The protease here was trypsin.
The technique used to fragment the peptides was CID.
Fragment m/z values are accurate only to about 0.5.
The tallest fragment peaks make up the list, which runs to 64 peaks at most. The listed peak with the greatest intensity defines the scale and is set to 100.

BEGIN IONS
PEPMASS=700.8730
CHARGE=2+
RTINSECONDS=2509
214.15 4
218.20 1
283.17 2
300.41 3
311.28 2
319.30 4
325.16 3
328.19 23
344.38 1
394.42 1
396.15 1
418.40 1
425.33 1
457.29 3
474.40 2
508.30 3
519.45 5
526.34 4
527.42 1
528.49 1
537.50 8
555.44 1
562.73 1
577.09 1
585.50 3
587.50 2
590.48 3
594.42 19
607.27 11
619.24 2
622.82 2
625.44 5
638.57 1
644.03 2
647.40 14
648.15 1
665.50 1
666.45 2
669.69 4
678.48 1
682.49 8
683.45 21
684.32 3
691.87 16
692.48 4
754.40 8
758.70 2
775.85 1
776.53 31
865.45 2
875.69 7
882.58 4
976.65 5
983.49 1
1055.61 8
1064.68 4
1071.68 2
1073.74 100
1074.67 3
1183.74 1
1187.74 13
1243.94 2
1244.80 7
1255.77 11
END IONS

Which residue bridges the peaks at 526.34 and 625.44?
The step is 99.10; valine (V) has residue mass 99.07 and matches it.

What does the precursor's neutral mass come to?
Computed: 1399.731 Da. Method: (m/z − 1.00728) × 2.

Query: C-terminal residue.
Lysine, i.e. K.

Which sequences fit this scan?
(cam)-VGNPTVEGATVTAK
Chance of being right: 0.85
Alternative assignments: n/a

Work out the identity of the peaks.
{"b(2)": 214.15, "a(3)": 300.41, "y(3)": 319.30, "b(3)": 328.19, "y(4)": 418.40, "b(5)-18": 508.30, "y(5)": 519.45, "b(5)": 526.34, "b(5) M+1": 527.42, "y(11)^2": 537.50, "y(12)-18^2": 585.50, "y(6)": 590.48, "y(12)^2": 594.42, "b(6)": 625.44, "y(7)": 647.40, "parent-18^2": 691.87, "b(7)": 754.40, "y(8)": 776.53, "y(9)": 875.69, "b(9)": 882.58, "y(10)": 976.65, "y(11)-18": 1055.61, "b(11)-18": 1064.68, "y(11)": 1073.74, "y(11) M+1": 1074.67, "b(12)": 1183.74, "y(12)": 1187.74, "y(13)": 1244.80}

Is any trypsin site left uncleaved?
None.

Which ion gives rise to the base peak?
The peak at m/z 1073.74 is y(11): the last 11 residues (PTVEGATVTAK), charge 1+.